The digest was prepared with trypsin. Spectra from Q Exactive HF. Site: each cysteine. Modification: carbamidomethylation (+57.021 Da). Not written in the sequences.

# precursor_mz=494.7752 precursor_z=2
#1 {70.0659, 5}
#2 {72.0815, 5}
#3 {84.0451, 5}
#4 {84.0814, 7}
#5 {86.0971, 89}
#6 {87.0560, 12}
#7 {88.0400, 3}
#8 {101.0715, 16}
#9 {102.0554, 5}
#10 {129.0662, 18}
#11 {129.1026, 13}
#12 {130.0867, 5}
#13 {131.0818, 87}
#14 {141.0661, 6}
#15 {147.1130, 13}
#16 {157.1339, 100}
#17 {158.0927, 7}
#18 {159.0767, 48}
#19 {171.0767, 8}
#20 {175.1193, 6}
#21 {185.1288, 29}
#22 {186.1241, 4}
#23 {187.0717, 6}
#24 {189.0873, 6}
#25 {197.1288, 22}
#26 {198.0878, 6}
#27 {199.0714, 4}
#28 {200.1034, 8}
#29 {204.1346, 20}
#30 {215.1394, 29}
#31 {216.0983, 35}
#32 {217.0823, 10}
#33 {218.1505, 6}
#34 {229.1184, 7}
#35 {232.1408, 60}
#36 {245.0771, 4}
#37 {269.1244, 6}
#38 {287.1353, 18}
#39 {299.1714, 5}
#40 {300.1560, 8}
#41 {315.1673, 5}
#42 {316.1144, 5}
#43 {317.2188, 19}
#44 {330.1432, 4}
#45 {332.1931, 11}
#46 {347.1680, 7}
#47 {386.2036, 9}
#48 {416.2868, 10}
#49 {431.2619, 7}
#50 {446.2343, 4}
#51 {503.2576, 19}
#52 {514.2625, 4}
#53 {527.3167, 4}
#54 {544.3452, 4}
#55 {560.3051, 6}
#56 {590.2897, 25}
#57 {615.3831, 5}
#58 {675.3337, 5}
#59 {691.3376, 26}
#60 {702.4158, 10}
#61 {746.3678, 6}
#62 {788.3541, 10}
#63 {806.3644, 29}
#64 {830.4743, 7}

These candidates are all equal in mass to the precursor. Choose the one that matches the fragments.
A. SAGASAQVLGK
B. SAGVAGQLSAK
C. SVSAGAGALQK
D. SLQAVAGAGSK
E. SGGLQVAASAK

(A)

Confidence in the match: secure
Peak annotations:
immonium L/I: 86.0971
a2: 131.0818
b2: 159.0767
b3: 216.0983
y2: 204.1346
y3: 317.2188
AG internal: 129.0662
b4: 287.1353
immonium Q: 101.0715
y1-H2O: 129.1026
y1: 147.1130
y4: 416.2868
y7: 702.4158
SAQV internal: 386.2036
AQ internal: 200.1034
immonium K-NH3: 84.0814
y9: 830.4743
b4-H2O: 269.1244
b2-H2O: 141.0661
b3-H2O: 198.0878
AQV internal: 299.1714
y6: 615.3831
y1-NH3: 130.0867
immonium V: 72.0815
immonium Q-NH3: 84.0451
y5: 544.3452
y2-H2O: 186.1241
y5-NH3: 527.3167
Probably co-isolated: EIADEVNAK, 2+, precursor 494.75. Ions: y2 218.1505, y3 332.1931, y4 431.2619, y5 560.3051, y6 675.3337, y7 746.3678